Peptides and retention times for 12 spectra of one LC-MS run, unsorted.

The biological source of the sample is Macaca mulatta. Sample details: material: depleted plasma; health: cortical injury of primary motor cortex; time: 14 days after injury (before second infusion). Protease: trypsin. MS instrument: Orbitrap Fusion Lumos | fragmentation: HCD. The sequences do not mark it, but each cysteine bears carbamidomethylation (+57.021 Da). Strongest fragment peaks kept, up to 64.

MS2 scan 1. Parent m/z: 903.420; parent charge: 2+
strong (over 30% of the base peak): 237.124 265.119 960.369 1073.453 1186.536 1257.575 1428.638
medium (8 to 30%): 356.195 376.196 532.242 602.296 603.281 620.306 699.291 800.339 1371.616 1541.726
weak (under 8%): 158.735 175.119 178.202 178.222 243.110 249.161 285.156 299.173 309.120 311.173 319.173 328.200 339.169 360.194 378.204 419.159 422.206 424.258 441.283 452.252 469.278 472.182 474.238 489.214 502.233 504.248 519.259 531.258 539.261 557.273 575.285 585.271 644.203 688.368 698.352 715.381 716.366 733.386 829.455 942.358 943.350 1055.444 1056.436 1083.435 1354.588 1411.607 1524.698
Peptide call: TYLGNALICTCYGGSR
Match confidence: very high
Matched peaks: 175.119 [y1] | 237.124 [a2] | 243.110 [int GNA] | 265.119 [b2] | 285.156 [int LGN] | 299.173 [int NAL] | 319.173 [y3] | 356.195 [int LGNA] | 360.194 [b3-H2O] | 376.196 [y4] | 378.204 [b3] | 531.258 [b5-H2O] | 532.242 [b5-NH3] | 539.261 [y5] | 602.296 [b6-H2O] | 603.281 [b6-NH3] | 620.306 [b6] | 699.291 [y6] | 715.381 [b7-H2O] | 716.366 [b7-NH3] | 733.386 [b7] | 800.339 [y7] | 829.455 [b8-NH3] | 942.358 [y8-H2O] | 943.350 [y8-NH3] | 960.369 [y8] | 1055.444 [y9-H2O] | 1056.436 [y9-NH3] | 1073.453 [y9] | 1186.536 [y10] | 1257.575 [y11] | 1354.588 [y12-NH3] | 1371.616 [y12] | 1411.607 [y13-NH3] | 1428.638 [y13] | 1524.698 [y14-NH3] | 1541.726 [y14]
RT: 84.9 min

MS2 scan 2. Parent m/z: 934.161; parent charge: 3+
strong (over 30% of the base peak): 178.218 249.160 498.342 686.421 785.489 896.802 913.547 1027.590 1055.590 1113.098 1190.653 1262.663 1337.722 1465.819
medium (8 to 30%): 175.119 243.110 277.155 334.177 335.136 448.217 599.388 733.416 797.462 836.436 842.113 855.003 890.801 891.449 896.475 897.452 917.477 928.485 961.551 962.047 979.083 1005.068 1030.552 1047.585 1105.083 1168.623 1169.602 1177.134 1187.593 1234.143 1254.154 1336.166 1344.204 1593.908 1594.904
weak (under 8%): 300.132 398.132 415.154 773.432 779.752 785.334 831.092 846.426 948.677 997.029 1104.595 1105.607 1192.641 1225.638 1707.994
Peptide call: IYGNQDTSSQLKKFYNQVSTPLLR
Match confidence: very high
Matched peaks: 175.119 [y1] | 243.110 [int NQ] | 249.160 [a2] | 277.155 [b2] | 300.132 [int GNQ] | 334.177 [b3] | 335.136 [int YGN] | 448.217 [b4] | 498.342 [y4] | 599.388 [y5] | 686.421 [y6] | 733.416 [y12^2] | 785.489 [y7] | 797.462 [y13^2] | 842.113 [y22^3] | 913.547 [y8] | 928.485 [prec-NH3^3] | 961.551 [y16^2] | 962.047 [y16^2 M+1] | 1005.068 [y17^2] | 1027.590 [y9] | 1055.590 [y18^2] | 1104.595 [y19-NH3^2] | 1113.098 [y19^2] | 1168.623 [y20-NH3^2] | 1177.134 [y20^2] | 1190.653 [y10] | 1225.638 [y21-NH3^2] | 1234.143 [y21^2] | 1254.154 [y22-NH3^2] | 1262.663 [y22^2] | 1337.722 [y11] | 1344.204 [y23^2] | 1465.819 [y12] | 1593.908 [y13] | 1594.904 [y13 M+1]
RT: 102.9 min

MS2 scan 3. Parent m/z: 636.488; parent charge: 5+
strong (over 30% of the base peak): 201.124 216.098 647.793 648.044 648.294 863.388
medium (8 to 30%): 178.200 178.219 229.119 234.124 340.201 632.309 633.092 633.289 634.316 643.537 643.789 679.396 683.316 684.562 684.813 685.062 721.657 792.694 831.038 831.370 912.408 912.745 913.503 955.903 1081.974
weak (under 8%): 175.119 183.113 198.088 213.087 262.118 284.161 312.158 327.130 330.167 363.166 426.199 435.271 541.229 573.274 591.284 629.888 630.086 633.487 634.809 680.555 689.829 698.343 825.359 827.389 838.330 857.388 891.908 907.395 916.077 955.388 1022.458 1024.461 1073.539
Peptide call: DLTNFPDNVDHQEEEQGHCPHPFFIR
Match confidence: very high
Matched peaks: 175.119 [y1] | 198.088 [int TN-H2O] | 201.124 [a2] | 213.087 [int PD] | 216.098 [int TN] | 229.119 [b2] | 234.124 [int NF-CO] | 262.118 [int NF] | 312.158 [b3-H2O] | 327.130 [int PDN] | 330.167 [b3] | 340.201 [y5^2] | 363.166 [int TNF] | 426.199 [b4-H2O] | 435.271 [y3] | 541.229 [int PDNVD] | 573.274 [b5-H2O] | 591.284 [b5] | 633.092 [prec-NH3^5] | 633.289 [prec-NH3^5 M+1] | 633.487 [prec-NH3^5 M+2] | 634.316 [y10^2] | 679.396 [y5] | 683.316 [y16^3] | 689.829 [y11-NH3^2] | 698.343 [y11^2] | 721.657 [y17^3] | 792.694 [y19^3] | 827.389 [y13^2] | 831.038 [y20^3] | 831.370 [y20^3 M+1] | 863.388 [y21^3] | 891.908 [y14^2] | 912.408 [y22^3] | 912.745 [y22^3 M+1] | 913.503 [y7] | 1024.461 [y16^2] | 1073.539 [y8] | 1081.974 [y17^2]
RT: 84.5 min

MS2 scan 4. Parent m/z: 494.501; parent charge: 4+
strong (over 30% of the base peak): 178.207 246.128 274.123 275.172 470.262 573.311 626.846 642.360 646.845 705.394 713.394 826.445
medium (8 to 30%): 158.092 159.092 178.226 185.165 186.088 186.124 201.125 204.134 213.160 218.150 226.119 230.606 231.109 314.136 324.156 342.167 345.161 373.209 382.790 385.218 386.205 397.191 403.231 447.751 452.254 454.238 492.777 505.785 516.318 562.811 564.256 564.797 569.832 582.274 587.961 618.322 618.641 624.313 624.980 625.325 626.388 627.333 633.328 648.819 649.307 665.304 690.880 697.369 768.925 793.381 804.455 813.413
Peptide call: NVHSGSTFFRYYLQGAK
Match confidence: very high
Matched peaks: 186.124 [a2] | 201.125 [y2-NH3] | 218.150 [y2] | 275.172 [y3] | 385.218 [y4-H2O] | 386.205 [y4-NH3] | 403.231 [y4] | 516.318 [y5] | 564.256 [b6-H2O] | 564.797 [y9-NH3^2] | 573.311 [y9^2] | 587.961 [y15^3] | 646.845 [y10^2] | 648.819 [b11^2] | 665.304 [b7-H2O] | 697.369 [y11^2]
RT: 67.6 min

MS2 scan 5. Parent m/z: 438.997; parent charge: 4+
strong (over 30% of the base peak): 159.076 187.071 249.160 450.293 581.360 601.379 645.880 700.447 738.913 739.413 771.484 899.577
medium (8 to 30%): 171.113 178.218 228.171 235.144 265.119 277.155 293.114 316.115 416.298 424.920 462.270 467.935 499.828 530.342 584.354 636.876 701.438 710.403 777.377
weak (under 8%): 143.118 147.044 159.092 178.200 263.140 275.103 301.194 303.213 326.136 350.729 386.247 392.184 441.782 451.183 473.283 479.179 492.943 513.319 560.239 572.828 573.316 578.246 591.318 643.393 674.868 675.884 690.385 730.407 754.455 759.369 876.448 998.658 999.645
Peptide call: YLGEEYVKAVANLRK
Match confidence: very high
Matched peaks: 143.118 [int LG-CO] | 159.076 [int GE-CO] | 171.113 [int LG] | 187.071 [int GE] | 228.171 [int VK] | 235.144 [int YV-CO] | 249.160 [a2] | 263.140 [int YV] | 265.119 [int EY-CO] | 275.103 [int EY-H2O] | 277.155 [b2] | 293.114 [int EY] | 301.194 [y5^2] | 303.213 [y2] | 316.115 [int GEE] | 350.729 [y6^2] | 386.247 [y7^2] | 392.184 [int EYV] | 416.298 [y3] | 441.782 [y8-NH3^2] | 450.293 [y8^2] | 462.270 [int YVKA] | 479.179 [int GEEY] | 492.943 [y13^3] | 499.828 [y9^2] | 513.319 [y4-NH3] | 530.342 [y4] | 581.360 [y10^2] | 584.354 [y5-NH3] | 601.379 [y5] | 636.876 [y11-H2O^2] | 645.880 [y11^2] | 700.447 [y6] | 710.403 [y12^2] | 730.407 [y13-NH3^2] | 738.913 [y13^2] | 739.413 [y13^2 M+1] | 754.455 [y7-NH3] | 771.484 [y7] | 899.577 [y8] | 998.658 [y9]
RT: 86.5 min

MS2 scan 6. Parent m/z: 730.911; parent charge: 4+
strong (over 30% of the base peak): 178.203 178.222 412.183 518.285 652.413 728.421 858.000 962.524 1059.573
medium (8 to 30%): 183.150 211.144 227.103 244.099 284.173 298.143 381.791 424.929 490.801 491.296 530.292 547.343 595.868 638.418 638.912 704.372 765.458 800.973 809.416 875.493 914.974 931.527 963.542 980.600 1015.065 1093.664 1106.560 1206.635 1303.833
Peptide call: LPSLRKGEVLPLPEANFPSFPLPHHK
Match confidence: very high
Matched peaks: 183.150 [a2] | 211.144 [b2] | 227.103 [int PE] | 284.173 [y2] | 298.143 [int PEA] | 412.183 [int PEAN] | 490.801 [b9^2] | 518.285 [y4] | 530.292 [y9^2] | 547.343 [b10^2] | 595.868 [b11^2] | 652.413 [b12^2] | 728.421 [y6] | 765.458 [b14^2] | 800.973 [b15^2] | 809.416 [y14^2] | 858.000 [b16^2] | 875.493 [y7] | 931.527 [b17^2] | 962.524 [y8] | 980.600 [b9] | 1015.065 [b19-NH3^2] | 1059.573 [y9] | 1093.664 [b10] | 1206.635 [y10] | 1303.833 [b12]
RT: 110.6 min

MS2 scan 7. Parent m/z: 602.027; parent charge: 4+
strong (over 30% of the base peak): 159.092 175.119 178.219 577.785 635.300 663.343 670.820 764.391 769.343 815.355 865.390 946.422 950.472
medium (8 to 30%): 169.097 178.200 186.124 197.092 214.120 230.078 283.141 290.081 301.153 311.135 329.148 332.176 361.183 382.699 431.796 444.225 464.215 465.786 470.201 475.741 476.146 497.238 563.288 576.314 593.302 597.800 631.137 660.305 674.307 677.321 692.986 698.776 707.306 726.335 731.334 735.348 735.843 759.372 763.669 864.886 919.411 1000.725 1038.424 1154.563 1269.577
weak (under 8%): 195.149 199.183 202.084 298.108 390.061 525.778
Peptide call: VNDGKYVCEADGFWTSSKGER
Match confidence: very high
Matched peaks: 159.092 [immonium W] | 175.119 [y1] | 186.124 [a2] | 197.092 [b2-NH3] | 202.084 [int ND-CO] | 214.120 [b2] | 230.078 [int ND] | 290.081 [int CE] | 301.153 [a3] | 311.135 [b3-H2O] | 329.148 [b3] | 332.176 [y6^2] | 361.183 [y3] | 382.699 [y7^2] | 464.215 [int DGKY] | 475.741 [y8^2] | 476.146 [int CEAD] | 497.238 [b5-NH3] | 576.314 [y5] | 577.785 [y10^2] | 635.300 [y11^2] | 660.305 [b6-NH3] | 663.343 [y6] | 670.820 [y12^2] | 677.321 [b6] | 692.986 [y18^3] | 726.335 [y13-H2O^2] | 731.334 [y19^3] | 735.348 [y13^2] | 735.843 [y13^2 M+1] | 759.372 [b7-NH3] | 764.391 [y7] | 769.343 [y20^3] | 815.355 [y14^2] | 864.886 [y15^2] | 865.390 [y15^2 M+1] | 919.411 [b8-NH3] | 946.422 [y16^2] | 950.472 [y8] | 1154.563 [y10] | 1269.577 [y11]
RT: 61.7 min

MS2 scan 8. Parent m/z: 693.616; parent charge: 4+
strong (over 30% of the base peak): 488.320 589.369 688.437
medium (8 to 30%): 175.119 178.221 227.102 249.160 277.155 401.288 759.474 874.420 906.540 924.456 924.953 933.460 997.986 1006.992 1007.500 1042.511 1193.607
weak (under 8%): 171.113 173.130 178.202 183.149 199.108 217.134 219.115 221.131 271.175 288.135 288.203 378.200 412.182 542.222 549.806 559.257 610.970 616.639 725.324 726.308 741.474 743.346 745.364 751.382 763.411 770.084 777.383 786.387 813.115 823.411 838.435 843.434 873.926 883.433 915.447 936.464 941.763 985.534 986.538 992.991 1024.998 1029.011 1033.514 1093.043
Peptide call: YLTWESRKEPSQGTTTFAVTSILR
Match confidence: very high
Matched peaks: 171.113 [int AV] | 175.119 [y1] | 199.108 [int EP-CO] | 219.115 [int FA] | 227.102 [int EP] | 249.160 [a2] | 271.175 [y2-NH3] | 277.155 [b2] | 288.135 [int TW] | 288.203 [y2] | 378.200 [b3] | 401.288 [y3] | 488.320 [y4] | 589.369 [y5] | 688.437 [y6] | 759.474 [y7] | 823.411 [b14-H2O^2] | 873.926 [b15-H2O^2] | 874.420 [b15-NH3^2] | 906.540 [y8] | 924.456 [b16-H2O^2] | 924.953 [b16-NH3^2] | 933.460 [b16^2] | 936.464 [b7] | 997.986 [b17-H2O^2] | 1006.992 [b17^2] | 1007.500 [b17^2 M+1] | 1033.514 [b18-H2O^2] | 1042.511 [b18^2] | 1193.607 [b9]
RT: 99.8 min

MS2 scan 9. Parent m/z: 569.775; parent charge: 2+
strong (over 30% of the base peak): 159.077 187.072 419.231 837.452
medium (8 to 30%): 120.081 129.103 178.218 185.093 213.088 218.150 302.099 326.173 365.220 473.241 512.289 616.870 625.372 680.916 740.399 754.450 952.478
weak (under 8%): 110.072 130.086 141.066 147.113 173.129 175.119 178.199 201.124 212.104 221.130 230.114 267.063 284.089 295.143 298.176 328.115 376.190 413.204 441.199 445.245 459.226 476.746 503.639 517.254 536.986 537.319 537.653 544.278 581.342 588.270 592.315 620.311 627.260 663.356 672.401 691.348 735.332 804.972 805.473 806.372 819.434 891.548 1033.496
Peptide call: DADPDIFFAK
Match confidence: very high
Matched peaks: 120.081 [immonium F] | 129.103 [y1-H2O] | 130.086 [y1-NH3] | 147.113 [y1] | 159.077 [a2] | 185.093 [int DP-CO] | 187.072 [b2] | 201.124 [y2-NH3] | 213.088 [int DP] | 218.150 [y2] | 284.089 [b3-H2O] | 295.143 [int FF] | 302.099 [b3] | 326.173 [int PDI] | 328.115 [int DPD] | 365.220 [y3] | 376.190 [int DIF] | 419.231 [y7^2] | 441.199 [int DPDI] | 473.241 [int PDIF] | 476.746 [y8^2] | 512.289 [y4] | 620.311 [int PDIFF] | 625.372 [y5] | 627.260 [b6] | 691.348 [int PDIFFA] | 740.399 [y6] | 819.434 [y7-H2O] | 837.452 [y7] | 952.478 [y8]
RT: 93.8 min

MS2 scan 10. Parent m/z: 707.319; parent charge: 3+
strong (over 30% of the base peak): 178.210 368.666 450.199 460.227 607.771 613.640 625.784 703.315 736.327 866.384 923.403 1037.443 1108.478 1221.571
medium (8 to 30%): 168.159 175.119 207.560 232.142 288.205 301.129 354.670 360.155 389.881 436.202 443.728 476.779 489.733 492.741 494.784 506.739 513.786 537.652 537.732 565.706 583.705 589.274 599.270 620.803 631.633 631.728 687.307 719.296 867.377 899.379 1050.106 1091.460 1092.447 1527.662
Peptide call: KCYFHYLANGYNENNGR
Match confidence: very high
Matched peaks: 175.119 [y1] | 232.142 [y2] | 301.129 [int HY] | 360.155 [b5-NH3^2] | 368.666 [b5^2] | 450.199 [b6^2] | 460.227 [y4] | 506.739 [b7^2] | 589.274 [y5] | 599.270 [b4] | 703.315 [y6] | 719.296 [b5-NH3] | 736.327 [b5] | 866.384 [y7] | 899.379 [b6] | 923.403 [y8] | 1037.443 [y9] | 1091.460 [y10-NH3] | 1108.478 [y10] | 1221.571 [y11]
RT: 46.0 min

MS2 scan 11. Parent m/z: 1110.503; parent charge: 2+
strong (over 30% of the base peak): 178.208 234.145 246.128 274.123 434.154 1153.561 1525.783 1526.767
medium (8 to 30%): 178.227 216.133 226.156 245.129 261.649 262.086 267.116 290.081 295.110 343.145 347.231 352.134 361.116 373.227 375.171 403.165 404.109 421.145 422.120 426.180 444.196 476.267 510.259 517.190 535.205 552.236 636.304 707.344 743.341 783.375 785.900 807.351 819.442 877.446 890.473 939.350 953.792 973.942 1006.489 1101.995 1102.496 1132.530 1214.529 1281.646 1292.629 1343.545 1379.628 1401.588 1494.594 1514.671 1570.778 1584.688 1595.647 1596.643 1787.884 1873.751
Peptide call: CLCTCPFKFEGIACEISK
Match confidence: very high
Matched peaks: 216.133 [y2-H2O] | 234.145 [y2] | 245.129 [int PF] | 246.128 [a2] | 262.086 [int CT] | 274.123 [b2] | 290.081 [int CE] | 347.231 [y3] | 361.116 [int ACE] | 373.227 [int PFK] | 375.171 [int LCT] | 403.165 [int CEI] | 404.109 [int CTC-H2O] | 422.120 [int CTC] | 434.154 [b3] | 476.267 [y4] | 517.190 [b4-H2O] | 535.205 [b4] | 636.304 [y5] | 707.344 [y6] | 877.446 [y8] | 939.350 [b7] | 973.942 [y16^2] | 1006.489 [y9] | 1101.995 [prec-NH3^2] | 1102.496 [prec-NH3^2 M+1] | 1153.561 [y10] | 1214.529 [b9] | 1281.646 [y11] | 1343.545 [b10] | 1525.783 [y13] | 1584.688 [b13] | 1873.751 [b15]
RT: 103.6 min

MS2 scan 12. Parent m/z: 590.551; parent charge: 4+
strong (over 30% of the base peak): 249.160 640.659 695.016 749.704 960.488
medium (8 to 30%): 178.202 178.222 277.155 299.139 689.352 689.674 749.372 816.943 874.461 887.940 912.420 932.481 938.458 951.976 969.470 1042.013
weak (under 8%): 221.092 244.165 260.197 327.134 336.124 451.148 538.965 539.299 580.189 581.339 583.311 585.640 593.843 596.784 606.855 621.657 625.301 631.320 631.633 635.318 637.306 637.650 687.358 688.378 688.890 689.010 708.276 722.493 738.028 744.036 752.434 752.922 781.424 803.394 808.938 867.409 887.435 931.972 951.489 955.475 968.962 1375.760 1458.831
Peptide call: LYYGDDEKYFRKPYNFLK
Match confidence: very high
Matched peaks: 221.092 [int YG] | 249.160 [a2] | 260.197 [y2] | 277.155 [b2] | 299.139 [int YY-CO] | 327.134 [int YY] | 451.148 [int YGDD] | 583.311 [y13^3] | 606.855 [y9^2] | 621.657 [y14^3] | 635.318 [int PYNFL] | 640.659 [y15^3] | 688.378 [y10^2] | 695.016 [y16^3] | 749.372 [y17^3] | 749.704 [y17^3 M+1] | 752.434 [y11^2] | 781.424 [y6] | 816.943 [y12^2] | 874.461 [y13^2] | 931.972 [y14^2] | 932.481 [y14^2 M+1] | 951.489 [y15-H2O^2] | 951.976 [y15-NH3^2] | 960.488 [y15^2] | 1042.013 [y16^2] | 1375.760 [y10]
RT: 76.8 min